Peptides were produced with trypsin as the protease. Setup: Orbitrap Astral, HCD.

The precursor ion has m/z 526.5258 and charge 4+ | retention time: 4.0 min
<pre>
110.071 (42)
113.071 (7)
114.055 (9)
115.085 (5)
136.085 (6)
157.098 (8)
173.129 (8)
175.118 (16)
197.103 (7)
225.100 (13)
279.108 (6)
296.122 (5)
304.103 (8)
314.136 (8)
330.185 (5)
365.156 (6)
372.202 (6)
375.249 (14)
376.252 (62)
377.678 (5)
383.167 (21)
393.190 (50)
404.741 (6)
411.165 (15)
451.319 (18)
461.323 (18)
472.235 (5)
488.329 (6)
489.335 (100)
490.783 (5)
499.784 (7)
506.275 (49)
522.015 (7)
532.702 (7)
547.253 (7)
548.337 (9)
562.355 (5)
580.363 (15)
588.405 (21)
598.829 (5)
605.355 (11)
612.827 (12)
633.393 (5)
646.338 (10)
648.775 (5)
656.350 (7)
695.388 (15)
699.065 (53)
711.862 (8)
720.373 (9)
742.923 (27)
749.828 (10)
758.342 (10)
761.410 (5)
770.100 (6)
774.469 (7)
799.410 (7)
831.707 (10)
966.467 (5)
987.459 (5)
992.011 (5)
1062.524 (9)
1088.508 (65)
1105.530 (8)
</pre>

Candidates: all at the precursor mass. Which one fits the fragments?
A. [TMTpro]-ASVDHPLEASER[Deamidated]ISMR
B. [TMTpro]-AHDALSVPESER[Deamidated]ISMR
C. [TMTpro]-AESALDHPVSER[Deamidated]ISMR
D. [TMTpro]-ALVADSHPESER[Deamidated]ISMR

[TMTpro]-ALVADSHPESER[Deamidated]ISMR, choice D. Totals of matched b and y ions: 9 for A, 10 for B, 8 for C and 14 for D.

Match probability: 90%
Ions assigned:
489.34 → b2+
1088.51 → y9-NH3+
376.25 → b1+
393.19 → y3+
506.28 → y4+
110.07 → imm. H
588.41 → b3+
175.12 → y1+
225.10 → int SH
612.83 → b9++
758.34 → y13++
749.83 → y13-NH3++
646.34 → y5-NH3+
314.14 → int PES
1105.53 → y9+
711.86 → b11-H2O++
656.35 → b10++
799.41 → b12++
522.02 → p-H2O++++
499.78 → b7++
774.47 → b5+
197.10 → y3++
296.12 → int PES-H2O
490.78 → b7-H2O++